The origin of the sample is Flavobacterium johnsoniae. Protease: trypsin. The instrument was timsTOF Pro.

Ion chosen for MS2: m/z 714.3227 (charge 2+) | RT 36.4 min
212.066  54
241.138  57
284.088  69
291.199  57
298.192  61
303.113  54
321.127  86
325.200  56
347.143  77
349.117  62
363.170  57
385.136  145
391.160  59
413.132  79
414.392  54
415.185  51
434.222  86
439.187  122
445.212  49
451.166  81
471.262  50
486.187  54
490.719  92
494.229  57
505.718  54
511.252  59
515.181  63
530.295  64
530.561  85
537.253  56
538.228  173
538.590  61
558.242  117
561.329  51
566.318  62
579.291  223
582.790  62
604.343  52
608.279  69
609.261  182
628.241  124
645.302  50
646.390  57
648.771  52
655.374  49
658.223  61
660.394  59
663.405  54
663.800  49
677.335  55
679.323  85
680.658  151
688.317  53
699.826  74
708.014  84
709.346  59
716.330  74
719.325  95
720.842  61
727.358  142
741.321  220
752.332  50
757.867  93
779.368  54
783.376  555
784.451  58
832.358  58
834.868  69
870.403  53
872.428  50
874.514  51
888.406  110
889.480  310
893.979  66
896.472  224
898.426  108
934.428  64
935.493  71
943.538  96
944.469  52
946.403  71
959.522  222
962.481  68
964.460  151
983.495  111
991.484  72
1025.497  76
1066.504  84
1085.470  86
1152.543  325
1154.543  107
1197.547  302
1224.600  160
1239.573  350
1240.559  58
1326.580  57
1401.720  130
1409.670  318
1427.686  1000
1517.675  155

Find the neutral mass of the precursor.
1426.631 Da, which is the difference m/z − 1.00728 multiplied by 2.

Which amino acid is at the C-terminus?
R (arginine).

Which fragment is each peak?
385.136 b4-H2O
579.291 y5
628.241 b6-NH3
663.800 y12^2
783.376 y7
896.472 y8
1025.497 y9
1197.547 y11
1326.580 y12

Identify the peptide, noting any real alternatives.
1. TEN(deam)GEIGFGAEFR (confidence 0.98)